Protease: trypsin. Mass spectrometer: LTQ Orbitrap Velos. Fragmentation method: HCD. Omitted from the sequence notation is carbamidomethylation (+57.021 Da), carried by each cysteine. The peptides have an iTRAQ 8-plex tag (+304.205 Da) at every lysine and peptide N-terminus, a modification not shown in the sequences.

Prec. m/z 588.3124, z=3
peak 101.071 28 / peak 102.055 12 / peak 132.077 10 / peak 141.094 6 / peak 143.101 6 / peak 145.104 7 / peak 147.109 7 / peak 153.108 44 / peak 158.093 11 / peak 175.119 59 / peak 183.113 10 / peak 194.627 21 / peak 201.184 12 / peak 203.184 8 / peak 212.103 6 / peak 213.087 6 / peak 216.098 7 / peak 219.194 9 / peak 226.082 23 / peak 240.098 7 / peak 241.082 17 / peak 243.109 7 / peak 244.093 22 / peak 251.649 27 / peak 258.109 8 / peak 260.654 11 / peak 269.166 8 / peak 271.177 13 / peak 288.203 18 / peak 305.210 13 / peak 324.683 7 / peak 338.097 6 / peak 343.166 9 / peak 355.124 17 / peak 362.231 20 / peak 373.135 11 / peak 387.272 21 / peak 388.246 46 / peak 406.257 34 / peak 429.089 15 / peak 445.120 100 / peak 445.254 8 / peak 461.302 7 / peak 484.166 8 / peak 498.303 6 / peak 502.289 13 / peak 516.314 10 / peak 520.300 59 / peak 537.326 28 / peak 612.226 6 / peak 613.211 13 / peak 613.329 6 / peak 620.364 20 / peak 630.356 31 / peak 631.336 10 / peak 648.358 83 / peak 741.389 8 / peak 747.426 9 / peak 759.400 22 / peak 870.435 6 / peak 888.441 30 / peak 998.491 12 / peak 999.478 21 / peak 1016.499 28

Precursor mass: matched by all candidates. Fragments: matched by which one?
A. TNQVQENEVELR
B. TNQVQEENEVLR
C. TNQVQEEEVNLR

B: TNQVQEENEVLR.

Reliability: 0.99
Assignments:
101.071	immonium Q
102.055	immonium E
158.093	y1-NH3
175.119	y1
216.098	int. EN-CO
226.082	int. EN-H2O
240.098	int. QE-H2O
243.109	int. NQ
244.093	int. EN
258.109	int. QE
271.177	y2-NH3
288.203	y2
305.210	tag ion
343.166	int. NEV
355.124	int. EEN-H2O
373.135	int. EEN
387.272	y3
406.257	b1
498.303	y4-H2O
502.289	b2-H2O
516.314	y4
520.300	b2
613.329	y5-NH3
620.364	a3
630.356	y5
631.336	b3-NH3
648.358	b3
741.389	y6-H2O
747.426	b4
759.400	y6
870.435	y7-H2O
888.441	y7
998.491	y8-H2O
999.478	y8-NH3
1016.499	y8